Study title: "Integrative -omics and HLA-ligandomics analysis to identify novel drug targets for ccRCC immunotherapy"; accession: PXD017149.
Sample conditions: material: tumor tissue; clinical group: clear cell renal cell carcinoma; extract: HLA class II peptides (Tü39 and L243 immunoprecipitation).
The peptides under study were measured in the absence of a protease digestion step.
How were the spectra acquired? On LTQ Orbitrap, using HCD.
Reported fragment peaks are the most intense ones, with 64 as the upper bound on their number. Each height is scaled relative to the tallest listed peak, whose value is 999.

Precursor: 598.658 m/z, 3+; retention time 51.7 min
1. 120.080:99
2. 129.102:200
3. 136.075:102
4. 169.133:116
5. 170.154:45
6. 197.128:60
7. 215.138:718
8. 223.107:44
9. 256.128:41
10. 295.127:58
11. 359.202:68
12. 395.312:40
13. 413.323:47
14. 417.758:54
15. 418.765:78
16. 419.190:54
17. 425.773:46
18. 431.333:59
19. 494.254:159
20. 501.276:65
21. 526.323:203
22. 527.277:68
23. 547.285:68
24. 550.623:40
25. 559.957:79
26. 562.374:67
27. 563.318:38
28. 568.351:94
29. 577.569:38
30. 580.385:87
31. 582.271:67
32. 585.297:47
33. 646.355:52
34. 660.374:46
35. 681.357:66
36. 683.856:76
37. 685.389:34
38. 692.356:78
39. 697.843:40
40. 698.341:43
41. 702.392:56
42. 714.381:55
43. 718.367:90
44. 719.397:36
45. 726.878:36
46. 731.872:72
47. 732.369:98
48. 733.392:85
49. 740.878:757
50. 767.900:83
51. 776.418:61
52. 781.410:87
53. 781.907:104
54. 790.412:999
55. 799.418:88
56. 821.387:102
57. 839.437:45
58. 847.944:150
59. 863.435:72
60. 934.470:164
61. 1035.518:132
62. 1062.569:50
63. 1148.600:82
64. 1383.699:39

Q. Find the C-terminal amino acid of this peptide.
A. That is valine (V).

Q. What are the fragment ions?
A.
ion	m/z
immonium Y	136.08
a2	169.13
b2	197.13
y2	215.14
PGT internal	256.13
PGTY internal	419.19
PGTYK internal	547.29
b6	646.36
PGTYKI internal	660.37
b14++	733.39
b15-H2O++	781.41
b15-NH3++	781.91
b15++	790.41
y15++	799.42
y16-NH3++	839.44
y16++	847.94
y8	863.44
y9	934.47
y10	1035.52
y11	1148.60

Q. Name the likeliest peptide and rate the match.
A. VPGTYKITASARGYNPV 99%

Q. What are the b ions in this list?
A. b2, b6, b14 and b15.

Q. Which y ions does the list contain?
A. y2, y8, y9, y10, y11, y15 and y16.